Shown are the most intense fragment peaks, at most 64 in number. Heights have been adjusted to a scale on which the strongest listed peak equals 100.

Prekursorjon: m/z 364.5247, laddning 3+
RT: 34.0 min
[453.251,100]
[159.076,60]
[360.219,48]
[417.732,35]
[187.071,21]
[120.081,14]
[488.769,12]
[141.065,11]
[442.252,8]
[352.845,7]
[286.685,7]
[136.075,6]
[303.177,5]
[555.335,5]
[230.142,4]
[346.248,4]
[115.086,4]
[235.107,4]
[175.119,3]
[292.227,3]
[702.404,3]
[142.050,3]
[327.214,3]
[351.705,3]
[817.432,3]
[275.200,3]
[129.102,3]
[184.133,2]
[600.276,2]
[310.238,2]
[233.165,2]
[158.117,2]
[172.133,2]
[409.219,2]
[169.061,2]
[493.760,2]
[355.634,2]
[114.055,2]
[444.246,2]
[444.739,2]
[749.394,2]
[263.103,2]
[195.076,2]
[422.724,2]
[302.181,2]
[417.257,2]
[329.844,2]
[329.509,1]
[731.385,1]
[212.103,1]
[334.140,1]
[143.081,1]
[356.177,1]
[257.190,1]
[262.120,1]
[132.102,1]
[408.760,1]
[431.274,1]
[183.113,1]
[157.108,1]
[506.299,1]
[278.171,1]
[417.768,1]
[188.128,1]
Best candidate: DAADFIRAGR 0.99
Modifications: none; Error: +0.3 ppm; Explained intensity: 80%; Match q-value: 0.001; From protein: Glycine amidinotransferase, mitochondrial (GATM, P50440); Neutral mass: 1090.552 Da
Identified fragments: 115.09 is internal AA-CO, 120.08 is imm F, 143.08 is internal AA, 157.11 is y1-H2O, 159.08 is a2, 169.06 is b2-H2O, 175.12 is y1, 187.07 is b2, 230.14 is y4 2+, 235.11 is internal DF-CO, 263.10 is internal DF, 278.17 is y5-NH3 2+, 286.69 is y5 2+, 303.18 is y3, 334.14 is internal ADF, 351.71 is y6-NH3 2+, 360.22 is y6 2+, 409.22 is y7-NH3 2+, 417.26 is internal FIR, 417.73 is y7 2+, 442.25 is y4-NH3, 444.25 is y8-H2O 2+, 444.74 is y8-NH3 2+, 453.25 is y8 2+, 488.77 is y9 2+, 555.34 is y5-NH3, 702.40 is y6-NH3, 817.43 is y7-NH3

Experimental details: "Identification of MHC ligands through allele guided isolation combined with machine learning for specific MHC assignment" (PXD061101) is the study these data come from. Sample species: Homo sapiens. Sample details: strain: LP-1; material: cell line MHC class I immunopeptides; extract: 50% acetonitrile C18 elution. Enzyme field: none; sample not digested. The fragmentation method was HCD, and the measurements were made on Q Exactive.